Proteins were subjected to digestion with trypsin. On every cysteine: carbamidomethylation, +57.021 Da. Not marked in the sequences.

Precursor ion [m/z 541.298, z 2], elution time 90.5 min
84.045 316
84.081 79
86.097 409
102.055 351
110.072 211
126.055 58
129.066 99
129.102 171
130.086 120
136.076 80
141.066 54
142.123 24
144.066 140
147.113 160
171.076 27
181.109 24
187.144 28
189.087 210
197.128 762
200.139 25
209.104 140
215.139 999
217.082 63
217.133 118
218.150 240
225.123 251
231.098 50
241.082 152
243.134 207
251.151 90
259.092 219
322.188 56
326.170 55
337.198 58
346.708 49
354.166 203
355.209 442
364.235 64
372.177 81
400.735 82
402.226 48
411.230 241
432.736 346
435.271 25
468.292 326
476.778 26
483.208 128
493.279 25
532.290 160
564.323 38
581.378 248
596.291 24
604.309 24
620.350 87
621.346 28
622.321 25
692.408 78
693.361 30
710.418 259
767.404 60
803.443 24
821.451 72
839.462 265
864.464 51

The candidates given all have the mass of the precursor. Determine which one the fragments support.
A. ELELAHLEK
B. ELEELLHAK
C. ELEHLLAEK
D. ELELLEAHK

Choice B (ELEELLHAK).

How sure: confident
Annotation: 147.113 (y1), 218.150 (y2), 355.209 (y3), 468.292 (y4), 581.378 (y5), 710.418 (y6), 839.462 (y7), 476.778 (y8 2+), 243.134 (b2), 372.177 (b3), 129.102 (y1-H2O), 130.086 (y1-NH3), 200.139 (y2-H2O), 337.198 (y3-H2O), 692.408 (y6-H2O), 346.708 (y6-H2O 2+), 821.451 (y7-H2O), 411.230 (y7-H2O 2+), 225.123 (b2-H2O), 354.166 (b3-H2O), 483.208 (b4-H2O), 596.291 (b5-H2O), 102.055 (a1), 215.139 (a2), 532.290 (p-H2O 2+), 181.109 (int(HA-CO)), 209.104 (int(HA)), 231.098 (int(EE-CO)), 241.082 (int(EE-H2O)), 251.151 (int(LH)), 259.092 (int(EE)), 322.188 (int(LHA)), 364.235 (int(LLH)), 435.271 (int(LLHA)), 493.279 (int(ELLH)), 84.045 (immonium E-H2O), 84.081 (immonium K-NH3), 86.097 (immonium L/I), 110.072 (immonium H)